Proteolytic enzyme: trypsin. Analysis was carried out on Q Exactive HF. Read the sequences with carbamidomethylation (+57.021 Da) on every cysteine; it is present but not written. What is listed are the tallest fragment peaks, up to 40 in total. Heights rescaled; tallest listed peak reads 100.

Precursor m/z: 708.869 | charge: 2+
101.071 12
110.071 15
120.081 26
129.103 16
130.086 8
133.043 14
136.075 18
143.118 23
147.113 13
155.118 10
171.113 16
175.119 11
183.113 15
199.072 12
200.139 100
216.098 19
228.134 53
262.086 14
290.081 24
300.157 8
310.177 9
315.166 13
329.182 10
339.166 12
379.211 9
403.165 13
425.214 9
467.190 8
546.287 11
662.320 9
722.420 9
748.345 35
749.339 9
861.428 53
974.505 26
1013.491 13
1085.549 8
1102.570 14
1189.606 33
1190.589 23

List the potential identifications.
NLSQILSDREEI
Conf.: 99%
Lower-ranked matches: none found

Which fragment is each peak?
101.07: immonium Q, 200.14: a2+, 216.10: internal SQ, 228.13: b2+, 315.17: b3+, 329.18: internal LSQ, 425.21: b4-H2O+, 546.29: y4+, 748.35: y6+, 861.43: y7+, 974.51: y8+, 1085.55: y9-NH3+, 1102.57: y9+, 1189.61: y10+

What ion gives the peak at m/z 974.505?
Ion y8+ is the peak at m/z 974.505: the last 8 residues (ILSDREEI), charge 1+.

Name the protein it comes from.
Stomatin (STOM, P27105), residues 159 to 170.